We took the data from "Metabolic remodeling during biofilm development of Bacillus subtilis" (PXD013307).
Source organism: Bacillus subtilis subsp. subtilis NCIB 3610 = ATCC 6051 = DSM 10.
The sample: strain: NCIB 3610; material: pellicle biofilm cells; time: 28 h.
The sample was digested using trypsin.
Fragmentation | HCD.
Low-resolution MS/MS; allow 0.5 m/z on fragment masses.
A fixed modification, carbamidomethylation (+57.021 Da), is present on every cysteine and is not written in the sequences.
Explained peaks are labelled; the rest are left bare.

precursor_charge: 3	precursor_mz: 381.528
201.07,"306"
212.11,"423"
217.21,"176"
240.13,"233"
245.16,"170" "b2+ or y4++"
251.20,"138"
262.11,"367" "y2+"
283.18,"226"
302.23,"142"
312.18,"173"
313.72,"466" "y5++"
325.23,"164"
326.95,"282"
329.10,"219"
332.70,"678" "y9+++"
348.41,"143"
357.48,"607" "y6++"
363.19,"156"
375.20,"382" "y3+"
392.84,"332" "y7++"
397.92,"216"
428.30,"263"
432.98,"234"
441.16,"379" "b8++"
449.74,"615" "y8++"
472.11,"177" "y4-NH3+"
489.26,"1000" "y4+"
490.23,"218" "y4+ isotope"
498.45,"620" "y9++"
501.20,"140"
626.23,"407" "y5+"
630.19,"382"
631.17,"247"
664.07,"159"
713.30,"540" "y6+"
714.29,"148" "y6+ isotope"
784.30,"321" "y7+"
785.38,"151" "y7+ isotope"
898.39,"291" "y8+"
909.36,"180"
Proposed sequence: FPNASHNLSR
Estimated confidence: 99%
Modifications: none
Formula: C49H75N17O15
Monoisotopic mass: 1141.5629 Da
Intensity explained: 63%
Backbone bonds with an ion: 8 of 9
Protein: Uncharacterized peptidase YuxL (yuxL, P39839)
Protein positions: 626-635
Organism: Bacillus subtilis
Order not shown by the fragments: S9-R10